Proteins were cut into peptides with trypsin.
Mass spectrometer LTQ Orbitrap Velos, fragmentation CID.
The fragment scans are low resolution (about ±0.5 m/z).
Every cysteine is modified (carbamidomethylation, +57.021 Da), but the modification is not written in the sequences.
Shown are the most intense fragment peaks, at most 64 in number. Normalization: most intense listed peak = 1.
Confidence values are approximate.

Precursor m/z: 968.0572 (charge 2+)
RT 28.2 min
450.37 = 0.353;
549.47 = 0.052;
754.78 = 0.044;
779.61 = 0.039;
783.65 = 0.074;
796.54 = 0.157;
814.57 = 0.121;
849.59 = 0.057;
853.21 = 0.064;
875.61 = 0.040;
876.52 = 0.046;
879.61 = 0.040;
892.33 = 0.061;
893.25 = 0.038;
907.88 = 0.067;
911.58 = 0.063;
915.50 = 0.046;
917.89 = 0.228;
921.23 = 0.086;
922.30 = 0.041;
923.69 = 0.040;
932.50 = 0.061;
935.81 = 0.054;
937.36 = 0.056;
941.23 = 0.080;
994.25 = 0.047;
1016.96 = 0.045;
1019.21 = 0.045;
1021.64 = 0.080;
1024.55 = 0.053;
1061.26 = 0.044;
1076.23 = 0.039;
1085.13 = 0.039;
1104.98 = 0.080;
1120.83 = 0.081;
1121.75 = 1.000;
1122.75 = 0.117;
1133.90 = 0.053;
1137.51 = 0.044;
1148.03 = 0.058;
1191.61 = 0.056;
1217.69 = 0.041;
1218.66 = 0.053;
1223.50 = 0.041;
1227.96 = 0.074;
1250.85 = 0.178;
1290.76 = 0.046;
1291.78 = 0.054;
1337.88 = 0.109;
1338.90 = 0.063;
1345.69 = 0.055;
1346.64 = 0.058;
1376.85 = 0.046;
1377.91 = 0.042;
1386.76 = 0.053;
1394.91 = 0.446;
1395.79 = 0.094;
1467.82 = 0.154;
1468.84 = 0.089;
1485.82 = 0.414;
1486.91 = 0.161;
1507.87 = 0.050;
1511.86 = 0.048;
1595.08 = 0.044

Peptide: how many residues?
Residues: 18.

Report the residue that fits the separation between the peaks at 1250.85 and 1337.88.
The match is serine (S): gap 87.03, residue mass 87.03.

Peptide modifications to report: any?
Yes. Modification entry: a heavy SILAC label on K18.

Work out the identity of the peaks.
* 450.37 = y4
* 549.47 = y5 +V
* 783.65 = y7 +YA
* 1121.75 = y10 +PIQ
* 1250.85 = y11 +E
* 1337.88 = y12 +S
* 1394.91 = y13 +G
* 1507.87 = y14 +L
* 1595.08 = y15 +S
* 814.57 = b8
* 1386.76 = b13
* 1485.82 = b14 +V
* 1376.85 = y13-H2O
* 796.54 = b8-H2O
* 1467.82 = b14-H2O
* 1122.75 = y10 isotope
* 1338.90 = y12 isotope
* 1395.79 = y13 isotope
* 1486.91 = b14 isotope

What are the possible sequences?
VLQSLGSEPIQYAVPVVK[Label:13C(6)15N(2)] (prob. 99%)